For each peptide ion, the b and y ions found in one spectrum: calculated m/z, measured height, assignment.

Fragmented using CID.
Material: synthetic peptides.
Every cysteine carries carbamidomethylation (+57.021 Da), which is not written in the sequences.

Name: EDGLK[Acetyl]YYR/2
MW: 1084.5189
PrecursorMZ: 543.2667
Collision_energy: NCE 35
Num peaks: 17
175.119 7 y1
245.077 2 b2
302.098 2 b3
336.179 3 y4^2
338.182 41 y2
392.721 2 y5^2
415.182 6 b4
421.232 9 y6^2
478.745 1 y7^2
501.246 100 y3
585.288 5 b5
671.351 48 y4
748.351 3 b6
784.435 3 y5
841.457 9 y6
911.415 3 b7
956.484 2 y7

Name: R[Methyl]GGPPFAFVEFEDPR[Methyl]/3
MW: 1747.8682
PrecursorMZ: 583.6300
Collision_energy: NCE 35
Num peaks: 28
189.135 1 y1
286.187 42 y2
339.166 3 y5^2
349.193 5 b7^2
401.214 21 y3
403.688 5 y6^2
422.727 31 b8^2
453.222 7 y7^2
472.261 66 b9^2
526.756 9 y8^2
530.257 31 y4
536.782 100 b10^2
562.275 5 y9^2
610.317 54 b11^2
626.341 5 b6
674.838 35 b12^2
677.325 48 y5
684.335 2 y11^2
697.378 15 b7
732.862 56 y12^2
761.372 2 y13^2
780.878 3 b14^2
806.368 47 y6
844.446 21 b8
905.436 6 y7
943.515 9 b9
1052.505 1 y8
1072.557 4 b10

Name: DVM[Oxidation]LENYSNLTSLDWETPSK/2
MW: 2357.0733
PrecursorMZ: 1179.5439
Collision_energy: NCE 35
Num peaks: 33
331.198 4 y3
362.138 4 b3
432.245 27 y4
475.222 5 b4
561.288 14 y5
604.265 8 b5
718.308 7 b6
739.362 2 y13^2
747.367 37 y6
862.394 100 y7
881.371 44 b7
968.403 12 b8
975.478 27 y8
998.979 4 y17^2
1062.510 92 y9
1072.496 20 y18^2
1082.446 12 b9
1122.031 5 y19^2
1163.558 75 y10
1195.530 40 b10
1276.642 24 y11
1296.578 41 b11
1383.610 12 b12
1390.685 38 y12
1477.717 75 y13
1496.694 39 b13
1611.721 19 b14
1640.780 25 y14
1754.823 33 y15
1797.800 16 b15
1883.866 11 y16
1926.843 39 b16
1996.950 8 y17

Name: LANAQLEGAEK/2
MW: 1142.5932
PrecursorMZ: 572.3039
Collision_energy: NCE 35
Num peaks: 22
185.128 16 b2
276.155 9 y2
299.171 21 b3
347.193 7 y3
370.208 27 b4
387.703 4 y7^2
404.214 53 y4
423.222 3 y8^2
480.243 86 y9^2
498.267 28 b5
515.762 15 y10^2
533.257 58 y5
611.351 20 b6
646.341 80 y6
740.394 16 b7
774.399 92 y7
797.415 3 b8
845.436 55 y8
868.452 9 b9
959.479 100 y9
997.495 26 b10
1030.516 12 y10

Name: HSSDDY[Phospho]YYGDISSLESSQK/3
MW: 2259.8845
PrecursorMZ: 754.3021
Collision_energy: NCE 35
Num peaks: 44
225.098 1 b2
271.596 1 b5^2
275.171 2 y2
362.203 14 y3
389.701 2 y7^2
393.111 2 b6^2
433.217 3 y8^2
449.235 28 y4
474.642 2 b7^2
489.759 6 y9^2
542.184 4 b5
547.272 3 y10^2
556.174 15 b8^2
575.783 9 y11^2
578.278 33 y5
584.685 7 b9^2
642.198 26 b10^2
657.315 7 y12^2
691.362 30 y6
698.740 36 b11^2
738.846 27 y13^2
742.256 100 b12^2
778.394 30 y7
785.214 7 b6
842.314 12 b14^2
860.361 7 y14^2
865.426 61 y8
906.835 24 b15^2
917.875 3 y15^2
948.277 25 b7
950.351 33 b16^2
975.388 6 y16^2
978.510 9 y9
993.867 5 b17^2
1018.904 4 y17^2
1057.897 19 b18^2
1062.420 3 y18^2
1093.537 4 y10
1111.340 12 b8
1150.559 5 y11
1168.362 6 b9
1283.389 34 b10
1313.622 1 y12
1396.473 3 b11

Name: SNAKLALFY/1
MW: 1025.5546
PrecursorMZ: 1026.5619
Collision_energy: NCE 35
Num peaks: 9
401.214 3 b4
513.271 1 y4
514.298 14 b5
585.336 21 b6
626.355 2 y5
698.420 57 b7
754.450 5 y6
825.487 4 y7
845.488 100 b8

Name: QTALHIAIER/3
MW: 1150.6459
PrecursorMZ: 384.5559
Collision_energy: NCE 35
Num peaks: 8
301.151 22 b3
304.162 22 y2
369.716 78 y6^2
417.246 89 y3
426.259 56 y7^2
461.777 100 y8^2
488.283 56 y4
601.367 11 y5

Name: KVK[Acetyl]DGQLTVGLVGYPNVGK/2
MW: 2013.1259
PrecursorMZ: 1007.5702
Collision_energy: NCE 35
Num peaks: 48
303.203 3 y3
398.276 5 b3
417.246 4 y4
473.771 3 y9^2
502.282 8 y10^2
513.303 36 b4
514.298 83 y5
551.816 1 y11^2
570.325 3 b5
591.348 1 b11^2
602.340 4 y12^2
640.882 4 b12^2
658.882 4 y13^2
669.393 3 b13^2
677.362 13 y6
698.383 17 b6
722.912 3 y14^2
734.383 75 y7
751.422 3 y15^2
799.451 3 b15^2
808.936 3 y16^2
811.467 23 b7
833.452 38 y8
856.473 5 b16^2
893.989 11 y17^2
906.007 12 b17^2
912.515 14 b8
934.517 10 b18^2
943.523 29 y18^2
946.536 13 y9
1011.583 3 b9
1068.605 19 b10
1102.625 24 y11
1181.689 25 b11
1203.673 39 y12
1280.757 66 b12
1316.757 24 y13
1337.779 13 b13
1444.816 4 y14
1500.842 78 b14
1501.837 100 y15
1597.895 2 b15
1616.864 13 y16
1711.938 4 b16
1786.970 2 y17
1811.006 6 b17
1868.028 2 b18
1886.038 3 y18

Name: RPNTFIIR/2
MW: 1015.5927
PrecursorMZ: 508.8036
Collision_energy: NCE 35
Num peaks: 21
175.119 87 y1
235.130 2 b4^2
254.161 12 b2
274.681 2 y4^2
288.203 18 y2
308.664 3 b5^2
325.205 2 y5^2
365.206 16 b6^2
368.204 7 b3
382.227 2 y6^2
401.287 11 y3
421.748 17 b7^2
430.753 21 y7^2
469.252 18 b4
548.355 11 y4
616.320 29 b5
649.403 14 y5
729.404 79 b6
763.446 13 y6
842.488 100 b7
860.499 81 y7

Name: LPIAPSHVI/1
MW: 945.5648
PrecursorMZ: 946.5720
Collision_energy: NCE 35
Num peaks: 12
324.228 2 b3
368.229 4 y3
395.265 2 b4
455.261 3 y4
492.318 18 b5
552.314 44 y5
579.350 2 b6
623.351 62 y6
716.409 22 b7
736.435 9 y7
815.477 100 b8
833.488 11 y8